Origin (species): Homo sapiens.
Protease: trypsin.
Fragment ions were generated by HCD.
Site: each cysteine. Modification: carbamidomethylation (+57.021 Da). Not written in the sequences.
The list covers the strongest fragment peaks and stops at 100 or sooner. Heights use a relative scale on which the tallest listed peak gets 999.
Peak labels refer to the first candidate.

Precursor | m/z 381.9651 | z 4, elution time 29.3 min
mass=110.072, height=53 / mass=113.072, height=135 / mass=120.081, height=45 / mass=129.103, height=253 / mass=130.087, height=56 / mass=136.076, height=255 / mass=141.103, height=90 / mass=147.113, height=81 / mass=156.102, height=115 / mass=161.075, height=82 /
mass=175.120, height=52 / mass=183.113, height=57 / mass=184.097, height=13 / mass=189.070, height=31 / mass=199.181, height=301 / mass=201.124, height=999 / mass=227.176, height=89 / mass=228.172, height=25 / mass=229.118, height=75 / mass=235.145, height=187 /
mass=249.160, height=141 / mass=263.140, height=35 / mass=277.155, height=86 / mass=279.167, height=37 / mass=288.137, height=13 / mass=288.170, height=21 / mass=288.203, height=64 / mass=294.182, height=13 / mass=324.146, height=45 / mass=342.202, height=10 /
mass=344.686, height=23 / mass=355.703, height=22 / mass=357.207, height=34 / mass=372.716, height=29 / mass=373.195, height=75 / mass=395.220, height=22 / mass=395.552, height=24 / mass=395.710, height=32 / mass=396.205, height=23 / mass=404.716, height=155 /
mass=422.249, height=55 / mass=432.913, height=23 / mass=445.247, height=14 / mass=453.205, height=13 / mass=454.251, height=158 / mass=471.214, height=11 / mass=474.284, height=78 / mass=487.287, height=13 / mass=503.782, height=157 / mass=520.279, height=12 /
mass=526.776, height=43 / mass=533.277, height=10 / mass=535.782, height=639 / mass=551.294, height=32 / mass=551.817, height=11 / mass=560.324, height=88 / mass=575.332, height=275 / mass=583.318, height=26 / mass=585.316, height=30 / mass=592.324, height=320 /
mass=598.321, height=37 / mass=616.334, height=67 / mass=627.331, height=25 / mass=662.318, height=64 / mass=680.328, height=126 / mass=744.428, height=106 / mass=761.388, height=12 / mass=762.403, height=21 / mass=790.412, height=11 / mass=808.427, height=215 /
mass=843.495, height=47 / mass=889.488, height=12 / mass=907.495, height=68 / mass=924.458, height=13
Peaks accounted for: y_1 at 147.113; y_3 at 422.249; y_4 at 551.294; y_5 at 680.328; y_6 at 808.427; y_6++ at 404.716; y_7 at 907.495; y_7++ at 454.251; y_8++ at 535.782; y_9++ at 592.324; y_9+++ at 395.220; y_10+++ at 432.913; b_2 at 229.118; b_3 at 342.202; y_1-H2O at 129.103; y_1-NH3 at 130.087; y_4-CH4SO at 487.287; y_4-H2O at 533.277; y_5-CH4SO at 616.334; y_5-H2O at 662.318; y_6-CH4SO at 744.428; y_6-H2O at 790.412; y_6-CH4SO++ at 372.716; y_6-H2O++ at 395.710; y_6-NH3++ at 396.205; y_7-CH4SO at 843.495; y_7-H2O at 889.488; y_7-H2O++ at 445.247; y_8-CH4SO++ at 503.782; y_8-H2O++ at 526.776; y_9-CH4SO++ at 560.324; y_9-H2O++ at 583.318; a_2 at 201.124; int(II-CO) at 199.181; int(II) at 227.176; int(VK) at 228.172; int(YV-CO) at 235.145; int(LY-CO) at 249.160; int(YV) at 263.140; int(LY) at 277.155; int(YVKE) at 520.279; imm Y at 136.076; y_9+++ isotope at 395.552
Rank 1: DIILYVKEEM(ox)KK, confident
Modifications: oxidation on M10 | Molecular formula: C69H117N15O21S | Calculated mass: 1523.8269 Da | Error: +2.9 ppm | From protein: eIF5-mimic protein 2 (BZW1, Q7L1Q6) | Protein positions: 273-284 | Residues whose order the peaks leave open: D1-I2, M10-K11